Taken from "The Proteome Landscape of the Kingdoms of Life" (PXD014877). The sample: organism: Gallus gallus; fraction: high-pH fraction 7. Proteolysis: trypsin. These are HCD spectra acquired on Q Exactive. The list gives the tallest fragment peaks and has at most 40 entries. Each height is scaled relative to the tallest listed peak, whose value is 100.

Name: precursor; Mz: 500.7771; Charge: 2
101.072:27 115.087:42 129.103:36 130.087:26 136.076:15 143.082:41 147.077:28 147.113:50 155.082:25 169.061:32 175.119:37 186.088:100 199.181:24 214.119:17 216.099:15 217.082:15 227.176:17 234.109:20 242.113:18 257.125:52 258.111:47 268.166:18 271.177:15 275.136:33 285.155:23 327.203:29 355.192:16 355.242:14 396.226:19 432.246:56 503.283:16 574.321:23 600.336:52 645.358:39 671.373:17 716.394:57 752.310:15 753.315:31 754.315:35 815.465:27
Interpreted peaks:
y_1 +K	147.113
y_4 +PST	432.246
y_5 +A	503.283
y_6 +A	574.321
y_7 +A	645.358
y_8 +A	716.394
y_9 +V	815.465
b_2 +GQ	186.088
b_3 +V	285.155
y_1-18	129.103
y_1-17	130.087
b_2-17	169.061
internal-AAA	214.119
Imm-Q	101.072
Rank 1: GQVAAAAPSTK [99%]
Formula: C42H73N13O15; Matched intensity: 43%; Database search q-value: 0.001; Source protein: Ferrochelatase, mitochondrial (FECH, O42479); Species: Gallus gallus; Observed mass: 999.540 Da; Stretches of unproven order: G1-Q2, P8-T10